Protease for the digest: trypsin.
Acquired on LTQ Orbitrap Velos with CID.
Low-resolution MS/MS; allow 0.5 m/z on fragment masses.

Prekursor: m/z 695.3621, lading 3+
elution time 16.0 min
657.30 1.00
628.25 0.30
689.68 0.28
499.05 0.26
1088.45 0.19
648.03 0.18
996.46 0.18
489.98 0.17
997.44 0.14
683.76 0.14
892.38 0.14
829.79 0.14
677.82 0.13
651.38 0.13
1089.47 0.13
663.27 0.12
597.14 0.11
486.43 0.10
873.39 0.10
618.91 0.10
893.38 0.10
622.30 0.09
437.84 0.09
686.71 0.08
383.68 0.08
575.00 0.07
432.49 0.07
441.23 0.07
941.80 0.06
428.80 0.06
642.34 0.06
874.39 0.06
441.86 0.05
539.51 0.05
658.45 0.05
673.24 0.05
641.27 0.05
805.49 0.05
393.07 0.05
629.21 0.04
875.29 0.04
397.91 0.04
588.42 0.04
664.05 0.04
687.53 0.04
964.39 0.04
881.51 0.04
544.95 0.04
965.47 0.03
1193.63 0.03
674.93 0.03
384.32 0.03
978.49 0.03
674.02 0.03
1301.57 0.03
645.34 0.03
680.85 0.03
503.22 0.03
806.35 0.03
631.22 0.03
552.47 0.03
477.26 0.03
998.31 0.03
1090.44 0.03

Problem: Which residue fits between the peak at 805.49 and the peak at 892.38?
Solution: Difference 86.89, in line with serine (S) (residue mass 87.03).

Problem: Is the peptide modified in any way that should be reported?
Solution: Yes, specifically a TMT 6/10/11-plex tag on the N-terminus and a TMT 6/10/11-plex tag on K13.

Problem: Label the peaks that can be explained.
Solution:
- 996.46: y7+
- 499.05: y7++
- 597.14: y9++ +PV
- 503.22: b3+ +(tmt)-GSE
- 805.49: b7+
- 892.38: b8+ +S
- 1088.45: b10+ +PV
- 544.95: b10++
- 829.79: b13++ +PDK(tmt)
- 873.39: b14++ +S
- 628.25: b15+++ +H
- 657.30: b16+++ +S
- 881.51: y6-H2O+
- 978.49: y7-H2O+
- 437.84: b8-H2O++
- 486.43: b9-H2O++
- 689.68: precursor-H2O+++
- 806.35: b7+ M+1
- 893.38: b8+ M+1
- 997.44: y7+ M+1
- 1089.47: b10+ M+1

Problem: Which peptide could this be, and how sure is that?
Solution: (tmt)-GSEGSGTSPVPDK(tmt)SHSP
Estimated confidence: very strong
Runners-up: none close

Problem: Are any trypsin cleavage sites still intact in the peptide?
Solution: Yes, 1; the enzyme did not cut after K13.

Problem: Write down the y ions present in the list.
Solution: y7 and y9.